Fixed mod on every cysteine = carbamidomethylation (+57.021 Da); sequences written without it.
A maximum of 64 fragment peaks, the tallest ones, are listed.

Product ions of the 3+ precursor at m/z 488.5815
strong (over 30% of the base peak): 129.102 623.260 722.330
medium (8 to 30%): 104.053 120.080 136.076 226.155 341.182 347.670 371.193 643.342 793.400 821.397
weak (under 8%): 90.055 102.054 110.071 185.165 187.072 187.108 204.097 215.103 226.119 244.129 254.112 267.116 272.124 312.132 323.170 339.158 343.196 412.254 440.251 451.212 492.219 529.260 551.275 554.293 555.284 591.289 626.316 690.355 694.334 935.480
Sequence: MYRGDVVPKDVNA, 0.99
Formula: C63H102N18O20S
Mass error: -0.8 ppm
Precursor neutral mass: 1462.723 Da
Identified fragments:
623.26,b5
722.33,b6
821.40,b7
341.18,internal PKD
226.16,internal PK
643.34,y6
793.40,a7
136.08,imm. Y
371.19,internal GDVV
104.05,imm. M
440.25,internal VPKD
694.33,a6
492.22,internal YRGD
626.32,y6-NH3
312.13,b5²⁺
267.12,a2
343.20,internal KDV
187.11,internal DV-CO
529.26,y5-NH3
451.21,b3
272.12,internal GDV
90.06,y1
187.07,y2-NH3
554.29,internal PKDVN
204.10,y2
244.13,internal KD
215.10,internal DV

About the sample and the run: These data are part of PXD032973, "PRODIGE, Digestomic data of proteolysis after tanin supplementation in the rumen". The sample analysed here came from Medicago x varia. No protease was used to prepare these peptides.